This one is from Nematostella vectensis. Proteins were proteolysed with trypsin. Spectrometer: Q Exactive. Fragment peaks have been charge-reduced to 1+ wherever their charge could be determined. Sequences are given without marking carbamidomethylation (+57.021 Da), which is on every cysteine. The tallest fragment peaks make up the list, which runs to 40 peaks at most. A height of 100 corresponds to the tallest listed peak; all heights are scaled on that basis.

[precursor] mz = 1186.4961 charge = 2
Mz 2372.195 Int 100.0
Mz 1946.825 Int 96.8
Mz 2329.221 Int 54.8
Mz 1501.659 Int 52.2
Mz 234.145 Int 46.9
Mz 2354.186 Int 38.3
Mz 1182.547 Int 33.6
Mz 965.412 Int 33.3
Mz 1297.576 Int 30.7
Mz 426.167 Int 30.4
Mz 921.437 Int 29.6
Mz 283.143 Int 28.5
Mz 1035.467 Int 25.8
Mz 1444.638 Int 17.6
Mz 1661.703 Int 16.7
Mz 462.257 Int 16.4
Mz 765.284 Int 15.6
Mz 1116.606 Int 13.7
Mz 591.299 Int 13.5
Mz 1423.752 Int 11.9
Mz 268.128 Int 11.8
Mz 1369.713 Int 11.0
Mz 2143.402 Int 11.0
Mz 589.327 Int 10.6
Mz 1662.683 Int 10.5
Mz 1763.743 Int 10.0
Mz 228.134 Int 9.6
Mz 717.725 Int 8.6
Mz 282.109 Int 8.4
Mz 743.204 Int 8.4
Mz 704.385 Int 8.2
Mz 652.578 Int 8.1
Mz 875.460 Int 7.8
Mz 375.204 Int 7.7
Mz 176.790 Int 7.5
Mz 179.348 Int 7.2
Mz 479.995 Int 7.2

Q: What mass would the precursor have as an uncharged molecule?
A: 2370.978 Da, found by subtracting 1.00728 from the m/z and multiplying the difference by 2.

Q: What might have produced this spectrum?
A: YFDPSTCGFDFNGCLEDISK, 0.99

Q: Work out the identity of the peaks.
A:
- y2, 234.145
- y4, 462.257
- y5, 591.299
- y6, 704.385
- y8, 921.437
- y10, 1182.547
- y11, 1297.576
- y12, 1444.638
- y13, 1501.659
- y14, 1661.703
- y17, 1946.825
- b3, 426.167
- y17-NH3²⁺, 965.412
- a2, 283.143